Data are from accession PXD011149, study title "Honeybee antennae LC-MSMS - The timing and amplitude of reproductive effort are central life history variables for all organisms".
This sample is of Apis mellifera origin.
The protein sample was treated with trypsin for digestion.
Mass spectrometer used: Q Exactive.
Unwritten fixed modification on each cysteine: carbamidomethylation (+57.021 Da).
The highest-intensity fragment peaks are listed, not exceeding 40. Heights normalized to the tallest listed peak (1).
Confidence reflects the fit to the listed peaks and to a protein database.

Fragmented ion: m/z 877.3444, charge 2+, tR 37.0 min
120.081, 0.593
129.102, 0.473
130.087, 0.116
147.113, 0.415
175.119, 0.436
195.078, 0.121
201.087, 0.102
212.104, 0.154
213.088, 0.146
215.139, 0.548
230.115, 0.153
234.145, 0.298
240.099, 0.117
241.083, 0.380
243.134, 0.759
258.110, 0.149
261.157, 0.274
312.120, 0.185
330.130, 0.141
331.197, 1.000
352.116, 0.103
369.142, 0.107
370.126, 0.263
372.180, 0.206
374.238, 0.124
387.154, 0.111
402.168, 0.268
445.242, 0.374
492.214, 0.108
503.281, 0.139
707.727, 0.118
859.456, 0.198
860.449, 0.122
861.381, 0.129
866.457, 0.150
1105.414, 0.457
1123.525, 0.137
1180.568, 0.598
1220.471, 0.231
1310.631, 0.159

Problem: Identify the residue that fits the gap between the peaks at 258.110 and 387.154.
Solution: The difference is 129.044, which corresponds to glutamate (E), residue mass 129.043.

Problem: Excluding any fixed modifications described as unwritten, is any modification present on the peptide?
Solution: No, none to report.

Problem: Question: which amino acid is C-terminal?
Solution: Lysine, K.

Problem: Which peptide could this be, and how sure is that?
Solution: QEEFDDEDDWNPSK
Assignment confidence: firm

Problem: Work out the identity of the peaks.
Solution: F immonium at 120.081 | y(1)-H2O at 129.102 | y(1)-NH3 at 130.087 | y(1) at 147.113 | internal NP at 212.104 | a(2) at 230.115 | y(2) at 234.145 | b(2)-H2O at 240.099 | b(2)-NH3 at 241.083 | b(2) at 258.110 | y(3) at 331.197 | b(3)-H2O at 369.142 | b(3)-NH3 at 370.126 | b(3) at 387.154 | y(4) at 445.242 | y(7) at 861.381 | y(10) at 1220.471

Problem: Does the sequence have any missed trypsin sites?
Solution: None were missed.